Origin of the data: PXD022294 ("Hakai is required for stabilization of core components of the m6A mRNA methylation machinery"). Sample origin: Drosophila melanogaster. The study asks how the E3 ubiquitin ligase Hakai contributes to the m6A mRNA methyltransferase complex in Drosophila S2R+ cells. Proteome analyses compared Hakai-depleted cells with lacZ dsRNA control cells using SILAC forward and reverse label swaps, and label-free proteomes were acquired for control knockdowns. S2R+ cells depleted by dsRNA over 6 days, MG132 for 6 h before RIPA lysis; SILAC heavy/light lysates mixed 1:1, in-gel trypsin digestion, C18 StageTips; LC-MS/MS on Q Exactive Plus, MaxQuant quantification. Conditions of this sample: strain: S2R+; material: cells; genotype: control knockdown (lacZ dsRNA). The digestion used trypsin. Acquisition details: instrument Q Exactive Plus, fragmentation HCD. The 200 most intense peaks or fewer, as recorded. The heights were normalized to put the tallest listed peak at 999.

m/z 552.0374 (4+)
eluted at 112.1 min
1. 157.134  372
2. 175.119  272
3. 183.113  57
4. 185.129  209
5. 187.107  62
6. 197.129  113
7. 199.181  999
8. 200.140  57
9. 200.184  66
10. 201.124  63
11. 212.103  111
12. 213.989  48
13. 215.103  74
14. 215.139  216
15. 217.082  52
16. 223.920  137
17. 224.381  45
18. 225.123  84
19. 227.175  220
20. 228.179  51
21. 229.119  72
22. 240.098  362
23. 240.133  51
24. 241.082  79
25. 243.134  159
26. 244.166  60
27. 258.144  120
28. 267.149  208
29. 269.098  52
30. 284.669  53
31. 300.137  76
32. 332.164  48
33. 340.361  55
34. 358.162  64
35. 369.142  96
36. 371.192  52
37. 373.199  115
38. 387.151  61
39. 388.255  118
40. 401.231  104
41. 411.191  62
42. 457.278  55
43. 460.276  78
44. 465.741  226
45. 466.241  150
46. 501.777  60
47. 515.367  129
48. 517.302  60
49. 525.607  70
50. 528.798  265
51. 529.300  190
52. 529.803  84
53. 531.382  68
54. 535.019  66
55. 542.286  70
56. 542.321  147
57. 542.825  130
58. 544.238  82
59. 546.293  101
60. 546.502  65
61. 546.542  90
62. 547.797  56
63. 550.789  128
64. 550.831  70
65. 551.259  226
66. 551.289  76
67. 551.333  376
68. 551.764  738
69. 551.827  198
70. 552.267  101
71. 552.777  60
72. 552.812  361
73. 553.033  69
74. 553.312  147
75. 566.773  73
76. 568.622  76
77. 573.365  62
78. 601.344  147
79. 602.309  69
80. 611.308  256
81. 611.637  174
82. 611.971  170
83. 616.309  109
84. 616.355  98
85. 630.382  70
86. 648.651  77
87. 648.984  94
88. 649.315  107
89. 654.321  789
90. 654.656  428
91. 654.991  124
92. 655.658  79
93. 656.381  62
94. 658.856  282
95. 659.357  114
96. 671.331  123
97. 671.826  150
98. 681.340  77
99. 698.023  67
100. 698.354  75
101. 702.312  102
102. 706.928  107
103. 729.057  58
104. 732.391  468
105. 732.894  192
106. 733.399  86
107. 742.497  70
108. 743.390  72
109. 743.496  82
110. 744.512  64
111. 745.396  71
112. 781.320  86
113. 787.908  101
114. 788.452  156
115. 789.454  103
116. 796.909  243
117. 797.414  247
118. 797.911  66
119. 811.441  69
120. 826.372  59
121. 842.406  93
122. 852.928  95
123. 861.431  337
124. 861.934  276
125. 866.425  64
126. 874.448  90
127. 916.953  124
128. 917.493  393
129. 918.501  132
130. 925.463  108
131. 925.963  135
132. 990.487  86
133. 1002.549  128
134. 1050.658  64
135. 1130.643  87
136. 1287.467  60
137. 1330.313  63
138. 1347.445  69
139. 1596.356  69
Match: LIEQEEFDAKKEDLELQK
Chance of being right: 99%
Theoretical neutral mass: 2204.1212 Da
Bonds covered: 14 of 17
Organism: Drosophila melanogaster
Residues the ladder does not order: E12-D13, L16-K18
Annotation: 199.181 (a2); 200.184 (a2 M+1); 227.175 (b2); 228.179 (b2 M+1); 258.144 (y2-NH3); 358.162 (int(EDL)); 369.142 (int(EQE-H2O)); 371.192 (int(IEQ)); 387.151 (int(EQE)); 388.255 (y3); 401.231 (y10+++); 457.278 (int(AKKE)); 501.777 (y8++); 517.302 (y4); 601.344 (y10++); 630.382 (y5); 658.856 (y11++); 659.357 (y11++ M+1); 698.023 (y17+++); 698.354 (y17+++ M+1); 732.391 (y12++); 732.894 (y12++ M+1); 733.399 (y12++ M+2); 787.908 (y13-H2O++); 796.909 (y13++); 797.414 (y13++ M+1); 797.911 (y13++ M+2); 852.928 (y14-NH3++); 861.431 (y14++); 861.934 (y14++ M+1); 874.448 (y7); 916.953 (y15-NH3++); 925.463 (y15++); 925.963 (y15++ M+1); 1002.549 (y8); 1130.643 (y9)